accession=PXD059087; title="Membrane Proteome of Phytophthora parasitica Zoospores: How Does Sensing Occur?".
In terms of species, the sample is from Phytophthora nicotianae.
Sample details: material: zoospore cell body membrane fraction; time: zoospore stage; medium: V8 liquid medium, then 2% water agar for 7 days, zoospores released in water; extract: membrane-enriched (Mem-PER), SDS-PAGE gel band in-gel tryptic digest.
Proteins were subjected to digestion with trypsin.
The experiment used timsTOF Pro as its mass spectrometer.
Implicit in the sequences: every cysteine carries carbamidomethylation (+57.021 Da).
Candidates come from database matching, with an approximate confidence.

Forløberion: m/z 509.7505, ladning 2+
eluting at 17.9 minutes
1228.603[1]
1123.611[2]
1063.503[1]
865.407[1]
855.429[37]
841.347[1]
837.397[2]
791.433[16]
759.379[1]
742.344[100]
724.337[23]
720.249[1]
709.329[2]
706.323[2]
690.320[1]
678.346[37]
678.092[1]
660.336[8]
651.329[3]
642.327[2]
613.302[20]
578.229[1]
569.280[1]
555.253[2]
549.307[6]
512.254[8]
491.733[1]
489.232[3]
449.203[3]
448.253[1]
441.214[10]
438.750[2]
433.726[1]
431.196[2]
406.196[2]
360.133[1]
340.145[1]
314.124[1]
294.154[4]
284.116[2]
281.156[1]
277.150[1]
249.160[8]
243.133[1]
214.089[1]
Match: YLETAFM[Oxidation]K 99%
Elemental formula: C47H71N9O14S
Theoretical neutral mass: 1017.4841 Da
Precursor mass error: +2.3 ppm
Cleavages seen: 5 of 7
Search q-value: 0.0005
Source protein: Glycerol-3-phosphate dehydrogenase (AM587_10005591, W2GX94)
Organism: Phytophthora nicotianae
Observed mass: 1017.486 Da
Ions assigned:
y6	742.34
y6-CH4SO	678.35
y7	855.43
y6-H2O	724.34
y5	613.30
y7-CH4SO	791.43
y3	441.21
y4	512.25
a2	249.16
y5-CH4SO	549.31
internal-ETAF	449.20
b4-H2O	489.23
b3	406.20
internal-LE	243.13
b2	277.15
y4-CH4SO	448.25